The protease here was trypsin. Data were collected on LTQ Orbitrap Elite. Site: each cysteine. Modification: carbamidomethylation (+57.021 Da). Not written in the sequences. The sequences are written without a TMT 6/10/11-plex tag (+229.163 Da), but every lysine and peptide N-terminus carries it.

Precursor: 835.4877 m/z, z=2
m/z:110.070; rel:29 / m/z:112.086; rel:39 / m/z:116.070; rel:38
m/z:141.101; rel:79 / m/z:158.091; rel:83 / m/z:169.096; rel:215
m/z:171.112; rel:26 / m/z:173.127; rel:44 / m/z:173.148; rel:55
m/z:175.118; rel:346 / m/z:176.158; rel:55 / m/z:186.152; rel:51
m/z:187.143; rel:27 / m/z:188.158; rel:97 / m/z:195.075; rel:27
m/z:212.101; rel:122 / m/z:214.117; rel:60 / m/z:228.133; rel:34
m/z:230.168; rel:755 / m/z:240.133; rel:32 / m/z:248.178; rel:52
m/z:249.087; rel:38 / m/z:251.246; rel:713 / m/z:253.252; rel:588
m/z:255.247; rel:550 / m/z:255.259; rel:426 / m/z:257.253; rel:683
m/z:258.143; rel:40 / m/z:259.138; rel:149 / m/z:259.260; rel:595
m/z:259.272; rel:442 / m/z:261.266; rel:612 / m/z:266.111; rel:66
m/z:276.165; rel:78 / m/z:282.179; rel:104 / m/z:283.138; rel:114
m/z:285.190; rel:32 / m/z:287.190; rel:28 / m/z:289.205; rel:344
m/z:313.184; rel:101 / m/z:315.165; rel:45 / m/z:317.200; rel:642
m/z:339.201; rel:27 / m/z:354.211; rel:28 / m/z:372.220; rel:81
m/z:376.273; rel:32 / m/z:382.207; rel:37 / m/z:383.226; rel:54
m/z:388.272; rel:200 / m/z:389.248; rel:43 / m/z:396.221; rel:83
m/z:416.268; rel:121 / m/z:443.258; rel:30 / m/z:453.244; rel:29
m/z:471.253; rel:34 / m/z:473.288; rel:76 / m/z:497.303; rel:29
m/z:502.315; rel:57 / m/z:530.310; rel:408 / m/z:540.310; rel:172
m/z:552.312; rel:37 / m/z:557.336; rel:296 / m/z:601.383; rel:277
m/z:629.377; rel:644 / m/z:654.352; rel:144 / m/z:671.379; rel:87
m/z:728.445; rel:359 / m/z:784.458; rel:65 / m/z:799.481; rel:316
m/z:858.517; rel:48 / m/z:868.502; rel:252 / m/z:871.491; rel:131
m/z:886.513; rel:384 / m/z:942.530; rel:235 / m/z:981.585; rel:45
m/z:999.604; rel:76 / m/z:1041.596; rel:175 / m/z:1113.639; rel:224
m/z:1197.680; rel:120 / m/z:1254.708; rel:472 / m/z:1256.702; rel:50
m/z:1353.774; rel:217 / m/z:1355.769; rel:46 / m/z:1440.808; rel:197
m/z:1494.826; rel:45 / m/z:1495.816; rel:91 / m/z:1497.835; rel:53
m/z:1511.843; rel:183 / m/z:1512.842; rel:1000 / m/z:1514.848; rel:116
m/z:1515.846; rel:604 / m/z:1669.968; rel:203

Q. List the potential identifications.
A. SVGGVVASINPALTR
Estimated confidence: 0.99

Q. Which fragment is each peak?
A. 175.118 = y1 | 276.165 = y2 | 389.248 = y3 | 557.336 = y5 | 671.379 = y6 | 784.458 = y7 | 871.491 = y8 | 942.530 = y9 | 1041.596 = y10 | 1197.680 = y12 | 1254.708 = y13 | 1353.774 = y14 | 317.200 = b1 | 416.268 = b2 | 473.288 = b3 | 530.310 = b4 | 629.377 = b5 | 728.445 = b6 | 799.481 = b7 | 886.513 = b8 | 999.604 = b9 | 1113.639 = b10 | 158.091 = y1-NH3 | 259.138 = y2-NH3 | 372.220 = y3-NH3 | 443.258 = y4-NH3 | 540.310 = y5-NH3 | 654.352 = y6-NH3 | 868.502 = b8-H2O | 981.585 = b9-H2O | 289.205 = a1 | 388.272 = a2 | 502.315 = a4 | 601.383 = a5 | 858.517 = a8 | 1669.968 = prec | 141.101 = internal PA-CO | 169.096 = internal PA | 171.112 = internal VA | 212.101 = internal NP | 214.117 = internal VGG | 228.133 = internal IN | 240.133 = internal VAS-H2O | 258.143 = internal VAS | 282.179 = internal PAL | 283.138 = internal NPA | 313.184 = internal VGGV | 315.165 = internal SIN | 383.226 = internal PALT | 396.221 = internal INPA | 112.086 = Imm-R-NH3 | 230.168 = whole tag

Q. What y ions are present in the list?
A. y1, y2, y3, y5, y6, y7, y8, y9, y10, y12, y13 and y14.

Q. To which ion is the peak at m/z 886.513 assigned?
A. The ion b8 accounts for m/z 886.513: the first 8 residues (SVGGVVAS), charge 1+.